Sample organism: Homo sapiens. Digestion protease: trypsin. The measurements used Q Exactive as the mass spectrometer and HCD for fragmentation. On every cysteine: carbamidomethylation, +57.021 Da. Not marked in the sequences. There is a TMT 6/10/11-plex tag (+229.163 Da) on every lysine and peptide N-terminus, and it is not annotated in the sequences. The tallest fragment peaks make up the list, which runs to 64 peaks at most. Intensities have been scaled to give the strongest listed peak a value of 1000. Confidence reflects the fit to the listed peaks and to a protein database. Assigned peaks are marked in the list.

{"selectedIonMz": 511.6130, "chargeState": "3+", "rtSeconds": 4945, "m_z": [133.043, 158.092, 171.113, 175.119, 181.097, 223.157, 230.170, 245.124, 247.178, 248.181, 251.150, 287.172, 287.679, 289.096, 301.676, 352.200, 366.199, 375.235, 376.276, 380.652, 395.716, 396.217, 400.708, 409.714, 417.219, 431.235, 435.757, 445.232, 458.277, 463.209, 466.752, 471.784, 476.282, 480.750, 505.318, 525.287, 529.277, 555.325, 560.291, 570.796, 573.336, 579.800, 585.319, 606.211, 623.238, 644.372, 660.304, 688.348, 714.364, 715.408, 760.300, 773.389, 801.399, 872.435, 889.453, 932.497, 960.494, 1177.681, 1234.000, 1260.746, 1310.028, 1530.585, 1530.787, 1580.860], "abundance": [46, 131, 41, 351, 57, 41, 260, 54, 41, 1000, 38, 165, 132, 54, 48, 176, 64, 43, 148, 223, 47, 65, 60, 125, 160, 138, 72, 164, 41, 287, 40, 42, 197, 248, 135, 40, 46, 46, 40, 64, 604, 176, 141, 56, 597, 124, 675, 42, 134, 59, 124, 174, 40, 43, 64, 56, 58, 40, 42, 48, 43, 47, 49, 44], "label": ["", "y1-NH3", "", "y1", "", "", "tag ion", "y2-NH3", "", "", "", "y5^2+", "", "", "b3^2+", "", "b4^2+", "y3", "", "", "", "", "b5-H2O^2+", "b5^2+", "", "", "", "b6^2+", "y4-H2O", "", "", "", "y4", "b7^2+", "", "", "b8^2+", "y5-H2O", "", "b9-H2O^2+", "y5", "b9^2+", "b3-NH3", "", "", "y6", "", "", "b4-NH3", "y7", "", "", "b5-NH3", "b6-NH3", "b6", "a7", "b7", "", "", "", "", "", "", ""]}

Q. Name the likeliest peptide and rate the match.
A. RSQ(deam)ESAAPTLSR
Estimated confidence: 95%
Alternative assignments: nothing close

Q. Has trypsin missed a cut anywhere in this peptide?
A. The number of missed sites is 1: after R1.

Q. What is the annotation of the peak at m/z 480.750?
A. What appears at m/z 480.750 is b7^2+, namely the first 7 residues (RSQESAA), charge 2+.

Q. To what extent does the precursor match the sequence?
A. The m/z should be 511.6125 in theory, so the error is +0.9 ppm.

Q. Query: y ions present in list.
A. y1, y3, y4, y5, y6 and y7.